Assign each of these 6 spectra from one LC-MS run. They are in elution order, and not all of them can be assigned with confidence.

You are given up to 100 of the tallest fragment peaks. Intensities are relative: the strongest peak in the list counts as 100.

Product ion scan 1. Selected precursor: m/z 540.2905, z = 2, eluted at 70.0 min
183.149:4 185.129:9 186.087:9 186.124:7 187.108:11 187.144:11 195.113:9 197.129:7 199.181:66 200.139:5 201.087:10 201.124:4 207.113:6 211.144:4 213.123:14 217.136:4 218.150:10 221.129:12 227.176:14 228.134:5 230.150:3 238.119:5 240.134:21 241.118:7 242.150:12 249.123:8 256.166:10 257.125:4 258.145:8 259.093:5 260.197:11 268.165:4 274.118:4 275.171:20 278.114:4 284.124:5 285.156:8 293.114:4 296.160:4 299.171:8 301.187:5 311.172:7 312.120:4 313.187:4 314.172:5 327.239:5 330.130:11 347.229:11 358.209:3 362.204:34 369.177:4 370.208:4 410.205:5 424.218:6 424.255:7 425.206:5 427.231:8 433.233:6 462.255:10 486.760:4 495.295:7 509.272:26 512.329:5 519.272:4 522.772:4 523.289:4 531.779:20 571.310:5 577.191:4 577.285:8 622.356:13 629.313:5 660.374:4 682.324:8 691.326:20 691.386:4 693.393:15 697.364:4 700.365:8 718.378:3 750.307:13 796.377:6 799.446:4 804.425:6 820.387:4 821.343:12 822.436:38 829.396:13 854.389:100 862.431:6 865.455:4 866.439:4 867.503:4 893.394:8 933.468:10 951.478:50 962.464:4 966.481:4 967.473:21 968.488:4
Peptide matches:
  KEEALFSGAK | 0.99
Assignments: 200.139 (y2-H2O), 201.124 (y2-NH3), 218.150 (y2), 230.150 (a2), 240.134 (b2-H2O), 241.118 (b2-NH3), 258.145 (b2), 275.171 (y3), 296.160 (internal EAL-H2O), 312.120 (internal EEA-H2O), 314.172 (internal EAL), 330.130 (internal EEA), 362.204 (y4), 369.177 (b3-H2O), 509.272 (y5), 531.779 (precursor-NH3^2+), 571.310 (b5), 622.356 (y6), 693.393 (y7), 700.365 (b6-H2O), 718.378 (b6), 804.425 (y8-H2O), 822.436 (y8), 862.431 (b8), 933.468 (b9), 951.478 (y9)

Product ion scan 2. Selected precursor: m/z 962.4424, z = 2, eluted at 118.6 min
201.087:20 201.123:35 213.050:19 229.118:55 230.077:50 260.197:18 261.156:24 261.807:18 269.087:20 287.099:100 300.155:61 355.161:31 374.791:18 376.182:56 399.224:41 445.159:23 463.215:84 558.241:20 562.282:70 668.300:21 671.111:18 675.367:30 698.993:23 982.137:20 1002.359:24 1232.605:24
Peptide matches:
  DNGLEYAEDEIIVSN(deam)GGK | 0.90
Assignments: 201.087 (internal AE), 213.050 (b2-NH3), 230.077 (b2), 261.156 (y3), 269.087 (b3-H2O), 287.099 (b3), 300.155 (internal GLE), 376.182 (y4), 445.159 (internal AEDE), 463.215 (y5), 562.282 (y6), 675.367 (y7), 1232.605 (y12)

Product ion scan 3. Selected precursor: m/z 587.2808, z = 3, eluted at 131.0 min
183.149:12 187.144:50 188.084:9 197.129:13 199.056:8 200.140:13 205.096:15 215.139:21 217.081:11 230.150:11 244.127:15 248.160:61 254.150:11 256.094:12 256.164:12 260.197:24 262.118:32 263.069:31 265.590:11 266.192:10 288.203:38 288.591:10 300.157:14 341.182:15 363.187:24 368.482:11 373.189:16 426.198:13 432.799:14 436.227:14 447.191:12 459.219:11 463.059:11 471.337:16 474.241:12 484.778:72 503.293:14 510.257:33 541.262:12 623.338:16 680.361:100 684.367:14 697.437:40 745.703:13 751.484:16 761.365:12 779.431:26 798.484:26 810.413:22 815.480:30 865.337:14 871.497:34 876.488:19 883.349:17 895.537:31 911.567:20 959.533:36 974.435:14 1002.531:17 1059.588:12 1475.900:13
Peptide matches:
  ALDM(ox)YESGPVGLFDTK isolated at M+1 | 0.99
Assignments: 230.150 (y2-H2O), 248.160 (y2), 254.150 (internal GPV), 300.157 (b3), 341.182 (internal SGPV), 363.187 (y3), 447.191 (b4), 510.257 (y4), 623.338 (y5), 680.361 (y6), 779.431 (y7), 865.337 (b8-H2O), 876.488 (y8), 883.349 (b8), 1002.531 (y10-H2O)

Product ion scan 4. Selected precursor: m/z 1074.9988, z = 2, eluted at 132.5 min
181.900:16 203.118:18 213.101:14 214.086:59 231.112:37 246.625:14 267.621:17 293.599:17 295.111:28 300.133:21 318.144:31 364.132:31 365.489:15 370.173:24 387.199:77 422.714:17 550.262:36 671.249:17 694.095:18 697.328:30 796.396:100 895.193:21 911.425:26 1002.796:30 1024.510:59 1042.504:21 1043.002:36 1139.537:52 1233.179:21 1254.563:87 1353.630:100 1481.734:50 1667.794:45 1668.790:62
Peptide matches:
  FM(ox)SVGEKVDDLDVFYPDR isolated at M+1 | 0.99
Assignments: 231.112 (b2-CH4SO), 295.111 (b2), 318.144 (b3-CH4SO), 364.132 (b3-H2O), 370.173 (y3-NH3), 387.199 (y3), 550.262 (y4), 697.328 (y5), 796.396 (y6), 911.425 (y7), 1024.510 (y8), 1042.504 (precursor-CH4SO^2+), 1043.002 (precursor-CH4SO^2+ 13C), 1139.537 (y9), 1254.563 (y10), 1353.630 (y11), 1481.734 (y12), 1667.794 (y14), 1668.790 (y14 13C)

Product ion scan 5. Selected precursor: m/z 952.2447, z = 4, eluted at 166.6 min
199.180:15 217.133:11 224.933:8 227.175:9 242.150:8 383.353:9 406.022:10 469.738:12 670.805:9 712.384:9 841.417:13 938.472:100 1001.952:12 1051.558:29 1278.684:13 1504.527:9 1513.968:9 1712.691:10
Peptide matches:
  IIEAQSLKNPDSESGQVM(ox)VNTGVLQVIPEGYGFLR isolated at M+1 | 0.55
Assignments: 199.180 (a2), 227.175 (b2), 242.150 (internal LQ), 469.738 (y8^2+), 712.384 (y6), 841.417 (y7), 938.472 (y8), 1051.558 (y9), 1278.684 (y11)

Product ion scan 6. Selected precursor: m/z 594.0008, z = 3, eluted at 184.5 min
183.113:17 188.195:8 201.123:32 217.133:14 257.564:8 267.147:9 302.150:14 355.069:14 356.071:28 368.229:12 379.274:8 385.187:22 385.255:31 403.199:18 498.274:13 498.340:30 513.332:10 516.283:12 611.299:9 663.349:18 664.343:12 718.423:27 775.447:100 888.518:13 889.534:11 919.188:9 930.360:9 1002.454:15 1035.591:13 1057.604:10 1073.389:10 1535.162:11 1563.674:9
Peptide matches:
  EVPFGTIFLGGYLPIR isolated at M+1 | 0.90
Assignments: 201.123 (a2), 302.150 (internal PFG), 368.229 (y3-NH3), 385.255 (y3), 403.199 (internal PFGT), 498.340 (y4), 516.283 (internal PFGTI), 663.349 (internal PFGTIF), 718.423 (y6), 775.447 (y7), 888.518 (y8), 1035.591 (y9)

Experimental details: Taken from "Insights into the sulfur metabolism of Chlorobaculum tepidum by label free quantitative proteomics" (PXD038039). The specimen is from Chlorobaculum tepidum TLS. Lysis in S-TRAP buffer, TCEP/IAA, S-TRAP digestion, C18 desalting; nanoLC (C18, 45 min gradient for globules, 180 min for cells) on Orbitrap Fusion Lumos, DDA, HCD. The sample: material: whole cell lysate; time: 40 hours post incubation. Proteolytic enzyme: trypsin. Fragmentation type: HCD.